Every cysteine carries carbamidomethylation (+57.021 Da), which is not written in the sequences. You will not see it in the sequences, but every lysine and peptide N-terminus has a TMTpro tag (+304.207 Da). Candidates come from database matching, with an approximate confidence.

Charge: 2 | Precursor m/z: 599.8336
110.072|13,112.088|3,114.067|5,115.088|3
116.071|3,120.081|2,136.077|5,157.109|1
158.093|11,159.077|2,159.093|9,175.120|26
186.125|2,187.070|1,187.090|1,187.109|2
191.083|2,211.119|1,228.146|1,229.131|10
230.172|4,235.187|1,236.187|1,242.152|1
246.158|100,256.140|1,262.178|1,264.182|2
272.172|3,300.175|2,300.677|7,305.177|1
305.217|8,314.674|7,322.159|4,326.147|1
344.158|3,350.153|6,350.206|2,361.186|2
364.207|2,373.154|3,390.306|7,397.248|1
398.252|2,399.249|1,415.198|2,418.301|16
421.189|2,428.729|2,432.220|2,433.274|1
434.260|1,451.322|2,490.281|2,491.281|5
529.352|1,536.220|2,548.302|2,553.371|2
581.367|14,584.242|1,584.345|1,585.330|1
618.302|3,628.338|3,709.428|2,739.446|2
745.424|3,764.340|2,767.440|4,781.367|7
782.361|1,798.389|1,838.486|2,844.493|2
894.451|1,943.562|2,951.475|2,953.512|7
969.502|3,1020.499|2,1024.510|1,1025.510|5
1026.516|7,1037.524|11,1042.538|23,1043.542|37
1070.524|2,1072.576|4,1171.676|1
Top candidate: IYWADAR
Reliability: 99%
Mods: only the fixed ones
Chemical formula: C50[13C]7H84N12[15N]2O14
Calculated mass: 1197.6467 Da
Backbone bonds with an ion: 6 of 6
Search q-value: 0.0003
Protein: Prolow-density lipoprotein receptor-related protein 1 (Lrp1, Q91ZX7)
Protein positions: 3204-3210
Order not fixed by the main ion series: none
Assigned peaks:
175.120: y1
246.158: y2
361.186: y3
432.220: y4
618.302: y5
781.367: y6
418.301: b1
581.367: b2
767.440: b3
838.486: b4
953.512: b5
157.109: y1-H2O
158.093: y1-NH3
228.146: y2-H2O
229.131: y2-NH3
344.158: y3-NH3
415.198: y4-NH3
764.340: y6-NH3
390.306: a1
553.371: a2
739.446: a3
159.077: int(AD-CO)
187.070: int(AD)
322.159: int(YW-CO)
350.153: int(YW)
373.154: int(WAD)
421.189: int(YWA)
536.220: int(YWAD)
112.088: imm. R-NH3
136.077: imm. Y
159.093: imm. W
305.217: cleaved tag

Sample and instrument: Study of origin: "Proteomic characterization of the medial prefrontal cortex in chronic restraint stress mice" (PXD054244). The sample material stems from Mus musculus. The sample: material: medial prefrontal cortex. Proteolysis was carried out with trypsin. The spectra were recorded on Orbitrap Fusion Lumos.